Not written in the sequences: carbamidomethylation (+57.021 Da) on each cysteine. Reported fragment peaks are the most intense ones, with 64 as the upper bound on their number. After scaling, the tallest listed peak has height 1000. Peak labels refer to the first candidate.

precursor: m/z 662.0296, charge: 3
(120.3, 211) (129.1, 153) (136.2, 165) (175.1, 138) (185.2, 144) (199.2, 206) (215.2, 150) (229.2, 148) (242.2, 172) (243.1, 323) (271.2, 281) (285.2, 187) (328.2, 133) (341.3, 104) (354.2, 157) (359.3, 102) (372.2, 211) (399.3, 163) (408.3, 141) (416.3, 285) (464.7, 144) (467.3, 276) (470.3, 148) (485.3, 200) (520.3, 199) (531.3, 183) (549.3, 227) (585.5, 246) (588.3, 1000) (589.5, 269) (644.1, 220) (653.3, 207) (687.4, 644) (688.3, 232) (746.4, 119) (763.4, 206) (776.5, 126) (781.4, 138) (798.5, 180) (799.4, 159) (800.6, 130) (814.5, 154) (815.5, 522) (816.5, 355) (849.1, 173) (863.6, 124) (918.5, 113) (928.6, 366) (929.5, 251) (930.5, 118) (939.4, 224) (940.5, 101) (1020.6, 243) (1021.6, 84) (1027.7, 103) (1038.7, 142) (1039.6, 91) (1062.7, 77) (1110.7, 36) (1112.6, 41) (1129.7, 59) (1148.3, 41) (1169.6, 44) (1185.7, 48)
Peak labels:
y1 175.1
y2-NH3 229.2
a2 243.1
b2 271.2
y3-H2O 341.3
b3-H2O 354.2
y3 359.3
b3 372.2
y4-NH3 399.3
y8^2 408.3
y4 416.3
y9^2 464.7
b4-H2O 467.3
b9-H2O^2 470.3
b4 485.3
y5 531.3
b11^2 585.5
y6 588.3
y6 13C 589.5
y13^2 644.1
y7 687.4
y7 13C 688.3
b7-H2O 781.4
y8 815.5
y8 13C 816.5
y9 928.6
y9 13C 929.5
y10 1027.7
y11-H2O 1110.7
b11 1169.6
y12 1185.7
Proposed peptides: {"[Acetyl]-EVTIVNTGTVLQVGDGIAR": "75%", "something else": "25%"}
Neutral mass: 1983.067 Da

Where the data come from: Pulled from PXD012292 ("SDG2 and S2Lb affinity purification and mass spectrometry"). Origin (species): Arabidopsis thaliana. Conditions of this sample: material: seedlings; time: 10 days old. The proteins had been digested by trypsin. Data acquired on Orbitrap Fusion. MS2 resolution: low (0.5 m/z tolerance).